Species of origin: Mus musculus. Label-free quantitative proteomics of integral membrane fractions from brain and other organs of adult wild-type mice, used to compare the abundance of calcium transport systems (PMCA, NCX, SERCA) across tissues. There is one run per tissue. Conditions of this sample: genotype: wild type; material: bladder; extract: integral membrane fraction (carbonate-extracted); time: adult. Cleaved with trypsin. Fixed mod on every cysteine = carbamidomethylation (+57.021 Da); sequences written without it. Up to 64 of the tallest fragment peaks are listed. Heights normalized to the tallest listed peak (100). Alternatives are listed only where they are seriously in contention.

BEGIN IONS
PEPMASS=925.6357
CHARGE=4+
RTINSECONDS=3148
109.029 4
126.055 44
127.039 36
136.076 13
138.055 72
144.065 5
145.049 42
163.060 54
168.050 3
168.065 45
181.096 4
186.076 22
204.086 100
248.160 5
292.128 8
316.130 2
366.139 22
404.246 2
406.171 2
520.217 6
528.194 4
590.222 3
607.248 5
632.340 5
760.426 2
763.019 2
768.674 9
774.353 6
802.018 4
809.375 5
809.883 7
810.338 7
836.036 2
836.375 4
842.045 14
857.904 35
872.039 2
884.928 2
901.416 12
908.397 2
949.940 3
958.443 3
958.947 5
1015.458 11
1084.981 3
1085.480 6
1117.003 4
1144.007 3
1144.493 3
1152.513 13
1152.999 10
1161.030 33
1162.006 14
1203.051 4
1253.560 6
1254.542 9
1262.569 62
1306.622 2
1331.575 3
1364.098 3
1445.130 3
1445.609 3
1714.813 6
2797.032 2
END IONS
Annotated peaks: 248.160 = y2; 404.246 = y4; 632.340 = y6; 760.426 = y7; 809.375 = y14++; 1714.813 = y15; 857.904 = y15++; 901.416 = y16++; 958.443 = y17++; 1015.458 = y18++; 292.128 = b2; 406.171 = b3; 520.217 = b4; 607.248 = b5; 949.940 = y17-NH3++; 590.222 = b5-NH3; 138.055 = HexNAc fragment oxonium; 144.065 = HexNAc fragment oxonium; 168.065 = HexNAc-2H2O oxonium; 186.076 = HexNAc-H2O oxonium; 204.086 = HexNAc oxonium; 366.139 = HexHexNAc oxonium; 528.194 = Hex2HexNAc oxonium; 774.353 = Y0+++; 842.045 = Y1+++; 1161.030 = Y0++; 1262.569 = Y1++; 1364.098 = Y2++; 1445.130 = Y3++; 316.130 = internal EW; 136.076 = immonium Y; 809.883 = y14++ iso1; 958.947 = y17++ iso1
Interpretation: YQN[+1378.4757]NSPPTNDDEWKNNGVTK
Estimated confidence: fairly confident, 90%
Runners-up: -
PTMs: an N-glycan of composition HexNAc2Hex6 on N3; Elemental formula: C150H231N31O77; Matched intensity: 64%; Backbone bonds with an ion: 9 of 19; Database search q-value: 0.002